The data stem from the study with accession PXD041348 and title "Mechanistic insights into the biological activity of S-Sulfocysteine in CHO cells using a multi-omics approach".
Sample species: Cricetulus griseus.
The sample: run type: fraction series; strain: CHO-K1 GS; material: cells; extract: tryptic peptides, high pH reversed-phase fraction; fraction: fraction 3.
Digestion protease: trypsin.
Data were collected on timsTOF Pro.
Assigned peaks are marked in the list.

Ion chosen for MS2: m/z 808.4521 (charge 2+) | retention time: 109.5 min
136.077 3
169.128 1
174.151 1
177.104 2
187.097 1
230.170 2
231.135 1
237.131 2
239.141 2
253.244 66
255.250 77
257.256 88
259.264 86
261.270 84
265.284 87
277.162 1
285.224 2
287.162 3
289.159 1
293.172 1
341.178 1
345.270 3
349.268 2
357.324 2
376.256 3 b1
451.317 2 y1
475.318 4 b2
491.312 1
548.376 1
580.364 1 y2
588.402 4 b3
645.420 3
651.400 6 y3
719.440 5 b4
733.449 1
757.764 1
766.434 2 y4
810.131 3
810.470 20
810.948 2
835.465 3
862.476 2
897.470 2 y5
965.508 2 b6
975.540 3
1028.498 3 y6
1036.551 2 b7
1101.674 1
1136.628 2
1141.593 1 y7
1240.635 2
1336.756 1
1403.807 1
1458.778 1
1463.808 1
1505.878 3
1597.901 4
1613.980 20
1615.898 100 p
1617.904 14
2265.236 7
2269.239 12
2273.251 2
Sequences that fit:
1. (tmtpro)-AVLMMDAEK(tmtpro) | 90%
Calculated mass: 1614.8970 Da
Mass error: -4.6 ppm
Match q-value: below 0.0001
Residues whose order the peaks leave open: none